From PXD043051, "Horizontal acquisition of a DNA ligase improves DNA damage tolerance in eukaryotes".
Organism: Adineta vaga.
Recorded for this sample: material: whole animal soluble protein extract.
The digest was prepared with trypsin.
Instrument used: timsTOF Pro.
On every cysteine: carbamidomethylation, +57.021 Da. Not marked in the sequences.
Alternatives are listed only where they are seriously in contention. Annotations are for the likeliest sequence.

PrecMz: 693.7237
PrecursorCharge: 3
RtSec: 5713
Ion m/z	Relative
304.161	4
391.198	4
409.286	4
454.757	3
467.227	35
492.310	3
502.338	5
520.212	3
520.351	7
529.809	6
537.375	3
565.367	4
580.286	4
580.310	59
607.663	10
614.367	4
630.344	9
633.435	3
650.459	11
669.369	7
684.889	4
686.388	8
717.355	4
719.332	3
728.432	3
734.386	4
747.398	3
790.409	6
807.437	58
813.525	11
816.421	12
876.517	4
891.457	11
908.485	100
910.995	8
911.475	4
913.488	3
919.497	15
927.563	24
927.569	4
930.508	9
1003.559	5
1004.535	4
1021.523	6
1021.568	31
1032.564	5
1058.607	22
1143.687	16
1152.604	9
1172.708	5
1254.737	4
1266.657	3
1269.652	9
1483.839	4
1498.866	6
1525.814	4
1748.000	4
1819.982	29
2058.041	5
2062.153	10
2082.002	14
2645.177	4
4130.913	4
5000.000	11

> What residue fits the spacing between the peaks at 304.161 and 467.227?
The gap comes to 163.066. The residue that fits is tyrosine (Y), residue mass 163.063.

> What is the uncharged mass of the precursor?
The calculation (m/z − 1.00728) × 3 returns 2078.149 Da.

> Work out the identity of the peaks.
304.161 is y(2)+, 467.227 is y(3)+, 580.310 is y(4)+, 807.437 is y(6)+, 908.485 is y(7)+, 1021.568 is y(8)+, 1152.604 is y(9)+, 1266.657 is y(10)+, 919.497 is y(15)++, 537.375 is b(5)+, 650.459 is b(6)+, 813.525 is b(7)+, 927.569 is b(8)+, 1058.607 is b(9)+, 529.809 is b(9)++, 790.409 is y(6)-NH3+, 891.457 is y(7)-NH3+, 1003.559 is y(8)-H2O+, 1004.535 is y(8)-NH3+, 1819.982 is y(15)-H2O+, 910.995 is y(15)-NH3++, 520.351 is b(5)-NH3+, 633.435 is b(6)-NH3+, 1254.737 is b(11)-H2O+, 684.889 is b(12)-H2O++, 391.198 is LYN internal, 686.388 is PVVLYN internal

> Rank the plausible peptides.
LKPVVLYNMLTNLLYER
Conf.: fairly high, 90%
Not ruled out: none in contention